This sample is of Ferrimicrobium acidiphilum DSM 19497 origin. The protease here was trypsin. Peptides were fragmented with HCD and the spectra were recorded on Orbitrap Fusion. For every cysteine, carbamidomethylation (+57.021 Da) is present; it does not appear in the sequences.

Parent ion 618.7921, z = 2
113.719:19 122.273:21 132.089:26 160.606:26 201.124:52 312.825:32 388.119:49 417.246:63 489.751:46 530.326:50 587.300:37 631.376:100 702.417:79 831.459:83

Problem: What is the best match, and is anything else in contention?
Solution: EEM(+15.99)EATIELR
How sure: 0.99
Other candidates: n/a

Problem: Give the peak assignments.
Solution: 388.119 is b3-H2O; 417.246 is y3; 489.751 is y8++; 530.326 is y4; 631.376 is y5; 702.417 is y6; 831.459 is y7

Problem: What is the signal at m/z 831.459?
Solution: That peak, m/z 831.459, is y7: the last 7 residues (EATIELR), charge 1+.

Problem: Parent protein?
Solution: 50S ribosomal protein L25 (rplY, A0A0D8FUX0), residues 98 to 107.

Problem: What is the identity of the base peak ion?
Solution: What appears at m/z 631.376 is y5, namely the last 5 residues (TIELR), charge 1+.